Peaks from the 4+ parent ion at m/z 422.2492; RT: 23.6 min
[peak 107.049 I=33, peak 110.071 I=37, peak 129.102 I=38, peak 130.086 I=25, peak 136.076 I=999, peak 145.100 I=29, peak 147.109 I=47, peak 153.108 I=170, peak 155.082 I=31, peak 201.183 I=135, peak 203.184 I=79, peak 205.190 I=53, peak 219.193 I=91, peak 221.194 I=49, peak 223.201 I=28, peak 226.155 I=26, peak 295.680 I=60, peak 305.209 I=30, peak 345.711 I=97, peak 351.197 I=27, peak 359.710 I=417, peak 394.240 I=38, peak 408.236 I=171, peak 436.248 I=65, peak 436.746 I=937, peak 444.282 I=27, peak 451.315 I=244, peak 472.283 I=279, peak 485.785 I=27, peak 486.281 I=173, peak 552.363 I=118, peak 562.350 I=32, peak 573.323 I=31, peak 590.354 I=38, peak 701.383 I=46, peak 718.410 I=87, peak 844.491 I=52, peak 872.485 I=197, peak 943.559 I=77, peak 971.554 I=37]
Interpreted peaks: y1+ (451.315), y2+ (552.363), b2+ (590.354), b2++ (295.680), b3+ (718.410), b3++ (359.710), b4++ (408.236), b5+ (872.485), b5++ (436.746), b6+ (971.554), b6++ (486.281), b2-NH3+ (573.323), b3-NH3+ (701.383), b3-NH3++ (351.197), a5+ (844.491), a6+ (943.559), internal-PG (155.082), Y immonium (136.076), whole tag (305.209)
Peptide candidates:
1) [iTRAQ8plex]-REQPGVYTK[iTRAQ8plex] [almost certain]
PTMs: an iTRAQ 8-plex tag on the N-terminus and an iTRAQ 8-plex tag on K9; Elemental formula: C61[13C]14H124N20[15N]2O21; Calculated mass: 1684.9722 Da; Mass error: -2.7 ppm; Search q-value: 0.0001; Order taken from the database: R1-E2

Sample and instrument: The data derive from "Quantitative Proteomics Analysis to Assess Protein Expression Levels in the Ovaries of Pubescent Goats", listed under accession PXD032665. The origin of the sample is Capra hircus. Digestion protease: trypsin. Recorded on Q Exactive HF.